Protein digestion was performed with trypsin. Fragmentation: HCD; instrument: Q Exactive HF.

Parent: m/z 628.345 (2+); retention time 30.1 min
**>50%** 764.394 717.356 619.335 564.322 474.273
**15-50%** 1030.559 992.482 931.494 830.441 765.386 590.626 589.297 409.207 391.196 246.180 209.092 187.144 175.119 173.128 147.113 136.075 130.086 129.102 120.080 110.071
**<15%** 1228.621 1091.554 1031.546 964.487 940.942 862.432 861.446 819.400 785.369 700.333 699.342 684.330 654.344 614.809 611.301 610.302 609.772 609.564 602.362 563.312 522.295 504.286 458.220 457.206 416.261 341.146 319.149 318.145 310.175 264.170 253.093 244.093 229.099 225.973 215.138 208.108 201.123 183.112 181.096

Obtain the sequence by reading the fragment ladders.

Precursor (2+) at m/z 628.345: neutral mass 1254.675 Da.

y ladder, read from the C-terminal end, beginning with water plus a proton (19.018):
y1 147.113: +128.095 = K
y2 246.180: +99.067 = V
y4 474.273: +228.093 = perhaps D + L/I, or E + V, or M + P, or N + N (order unknown)
y5 589.297: +115.024 = D
y6 717.356: +128.059 = Q
y7 830.441: +113.085 = L/I
y8 931.494: +101.053 = T
y9 1030.559: +99.065 = V
Mass difference, last y ion to MH+: 225.12 = perhaps P + Q (order unknown)

Together the steps give <gap 225.12>VTLQD<gap 228.093>VK, with each open stretch written as its mass. Leu and Ile weigh the same, so both are written L.

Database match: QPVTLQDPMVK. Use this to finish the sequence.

225.12 = QP (calculated 225.111)
228.093 = PM (calculated 228.093)
Total: 1254.664 Da calculated, 1254.675 Da from the precursor.

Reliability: 90%
Explained peaks: 129.102 y1-H2O, 130.086 y1-NH3, 147.113 y1, 173.128 int VT-CO, 183.112 int VT-H2O, 187.144 int TL-CO, 201.123 int VT, 208.108 b2-H2O, 209.092 b2-NH3, 215.138 int TL, 229.099 int PM, 244.093 int QD, 246.180 y2, 341.146 int QDP, 409.207 b4-NH3, 458.220 int TLQD, 474.273 y4, 522.295 b5-NH3, 589.297 y5, 619.335 parent-H2O++, 654.344 int PVTLQD, 699.342 y6-H2O, 700.333 y6-NH3, 717.356 y6, 764.394 b7-H2O, 830.441 y7, 861.446 b8-H2O, 862.432 b8-NH3, 931.494 y8, 992.482 b9-H2O, 1030.559 y9, 1091.554 b10-H2O